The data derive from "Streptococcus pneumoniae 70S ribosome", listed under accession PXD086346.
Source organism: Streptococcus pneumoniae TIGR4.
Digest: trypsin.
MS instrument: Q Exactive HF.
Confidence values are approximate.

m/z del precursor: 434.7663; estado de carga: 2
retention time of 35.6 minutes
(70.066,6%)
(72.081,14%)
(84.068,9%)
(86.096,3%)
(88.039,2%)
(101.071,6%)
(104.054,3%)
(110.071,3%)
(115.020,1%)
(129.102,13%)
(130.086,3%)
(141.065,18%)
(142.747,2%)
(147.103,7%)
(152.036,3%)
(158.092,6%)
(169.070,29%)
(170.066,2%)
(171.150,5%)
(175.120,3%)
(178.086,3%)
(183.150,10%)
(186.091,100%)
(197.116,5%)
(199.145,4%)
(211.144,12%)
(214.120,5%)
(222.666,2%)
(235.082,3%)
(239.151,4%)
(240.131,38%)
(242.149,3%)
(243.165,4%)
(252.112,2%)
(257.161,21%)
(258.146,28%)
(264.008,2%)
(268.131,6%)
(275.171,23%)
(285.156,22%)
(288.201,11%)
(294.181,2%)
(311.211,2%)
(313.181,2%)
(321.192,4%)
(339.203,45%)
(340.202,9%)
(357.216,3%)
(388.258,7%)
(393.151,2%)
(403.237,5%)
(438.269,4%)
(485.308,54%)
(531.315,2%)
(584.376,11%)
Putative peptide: ANVVPIQK (prob. 98%)
Mods: none | Monoisotopic mass: 867.5178 Da | Bonds covered: 4 of 7 | Protein match: PTS system mannose-specific EIIAB component (manL, A0A0H2UN99) | Taxon: Streptococcus pneumoniae
Marked peaks: 70.066 (immonium P), 72.081 (immonium V), 86.096 (immonium L/I), 101.071 (immonium Q), 129.102 (y1-H2O), 130.086 (y1-NH3), 158.092 (a2), 257.161 (a3), 258.146 (y2-NH3), 268.131 (b3-NH3), 275.171 (y2), 285.156 (b3), 339.203 (int(PIQ)), 388.258 (y3), 438.269 (int(VPIQ)), 485.308 (y4), 584.376 (y5)